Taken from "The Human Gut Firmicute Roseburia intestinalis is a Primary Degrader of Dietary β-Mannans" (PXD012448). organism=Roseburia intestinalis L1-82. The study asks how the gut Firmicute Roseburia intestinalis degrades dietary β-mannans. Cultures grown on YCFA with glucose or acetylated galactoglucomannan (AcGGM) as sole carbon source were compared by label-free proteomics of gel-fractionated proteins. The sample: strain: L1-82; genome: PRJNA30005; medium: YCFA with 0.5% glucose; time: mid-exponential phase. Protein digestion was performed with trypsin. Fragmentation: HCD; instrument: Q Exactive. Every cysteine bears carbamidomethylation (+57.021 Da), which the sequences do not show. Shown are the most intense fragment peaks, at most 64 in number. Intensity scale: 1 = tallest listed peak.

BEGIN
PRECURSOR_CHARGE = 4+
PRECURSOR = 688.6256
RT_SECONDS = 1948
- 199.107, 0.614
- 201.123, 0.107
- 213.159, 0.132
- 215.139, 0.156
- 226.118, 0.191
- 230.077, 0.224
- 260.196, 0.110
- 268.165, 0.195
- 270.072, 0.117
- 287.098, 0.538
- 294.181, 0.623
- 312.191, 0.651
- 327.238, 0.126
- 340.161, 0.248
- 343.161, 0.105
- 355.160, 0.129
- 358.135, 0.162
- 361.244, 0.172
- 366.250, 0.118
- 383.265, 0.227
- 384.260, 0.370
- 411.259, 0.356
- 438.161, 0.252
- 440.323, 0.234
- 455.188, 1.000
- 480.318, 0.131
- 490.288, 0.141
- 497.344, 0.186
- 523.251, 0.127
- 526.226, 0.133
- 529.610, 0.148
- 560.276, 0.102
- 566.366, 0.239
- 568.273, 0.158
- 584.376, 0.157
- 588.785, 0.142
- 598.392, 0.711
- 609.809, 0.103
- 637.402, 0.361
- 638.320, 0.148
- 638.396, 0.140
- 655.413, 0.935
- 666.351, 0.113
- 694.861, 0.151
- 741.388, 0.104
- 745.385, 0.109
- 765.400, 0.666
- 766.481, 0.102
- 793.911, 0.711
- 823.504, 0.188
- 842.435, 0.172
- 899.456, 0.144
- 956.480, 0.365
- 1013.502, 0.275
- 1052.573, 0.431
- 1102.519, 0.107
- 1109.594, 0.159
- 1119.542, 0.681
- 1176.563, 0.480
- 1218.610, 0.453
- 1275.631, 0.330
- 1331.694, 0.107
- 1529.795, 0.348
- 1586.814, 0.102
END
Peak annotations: no assignments
Top candidate: unknown
Neutral mass: 2750.473 Da